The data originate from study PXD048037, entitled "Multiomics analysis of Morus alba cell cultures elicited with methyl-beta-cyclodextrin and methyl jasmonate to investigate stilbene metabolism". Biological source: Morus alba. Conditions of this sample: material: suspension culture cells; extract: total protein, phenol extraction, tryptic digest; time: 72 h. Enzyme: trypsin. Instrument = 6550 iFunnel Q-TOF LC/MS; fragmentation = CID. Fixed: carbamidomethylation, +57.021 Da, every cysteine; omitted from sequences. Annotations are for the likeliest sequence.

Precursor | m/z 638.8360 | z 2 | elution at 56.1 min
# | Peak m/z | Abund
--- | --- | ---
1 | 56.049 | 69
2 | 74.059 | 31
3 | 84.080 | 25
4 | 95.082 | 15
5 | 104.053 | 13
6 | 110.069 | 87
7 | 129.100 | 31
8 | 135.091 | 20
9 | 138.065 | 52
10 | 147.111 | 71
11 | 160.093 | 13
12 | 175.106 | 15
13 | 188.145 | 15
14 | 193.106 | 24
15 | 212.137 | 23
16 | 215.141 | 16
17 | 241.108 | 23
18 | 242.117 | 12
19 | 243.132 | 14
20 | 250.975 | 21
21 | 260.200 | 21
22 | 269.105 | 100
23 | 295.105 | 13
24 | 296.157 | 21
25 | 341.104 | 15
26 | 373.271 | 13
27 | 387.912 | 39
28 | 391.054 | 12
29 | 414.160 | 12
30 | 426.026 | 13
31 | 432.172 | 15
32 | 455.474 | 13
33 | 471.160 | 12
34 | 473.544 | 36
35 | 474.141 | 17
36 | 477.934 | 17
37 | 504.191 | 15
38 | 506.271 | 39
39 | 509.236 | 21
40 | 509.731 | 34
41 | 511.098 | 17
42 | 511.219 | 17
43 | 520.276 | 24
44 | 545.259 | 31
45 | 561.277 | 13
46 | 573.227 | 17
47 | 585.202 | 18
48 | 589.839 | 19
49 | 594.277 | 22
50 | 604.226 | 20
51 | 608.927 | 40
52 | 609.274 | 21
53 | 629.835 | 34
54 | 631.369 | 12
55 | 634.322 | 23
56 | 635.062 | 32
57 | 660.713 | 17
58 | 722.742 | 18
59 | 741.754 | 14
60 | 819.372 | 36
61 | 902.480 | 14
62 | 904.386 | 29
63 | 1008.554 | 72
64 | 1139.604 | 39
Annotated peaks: 147.111 y1 +K | 260.200 y2 +L | 631.369 y5 +EEI | 1008.554 y8 +YLT | 1139.604 y9 +M | 269.105 b2 +HM | 432.172 b3 +Y | 545.259 b4 +L | 904.386 b7 +TEE | 509.236 b8²⁺ +I | 414.160 b3-H2O | 241.108 a2 | 629.835 precursor-H2O²⁺ | 74.059 imm T | 84.080 imm K-NH3 | 104.053 imm M | 110.069 imm H
Match: HMYLTEEILK (near certain)
Modifications: none; Chemical formula: C58H93N13O17S; Theoretical neutral mass: 1275.6533 Da; Mass error: +3.2 ppm; Stretches of unproven order: none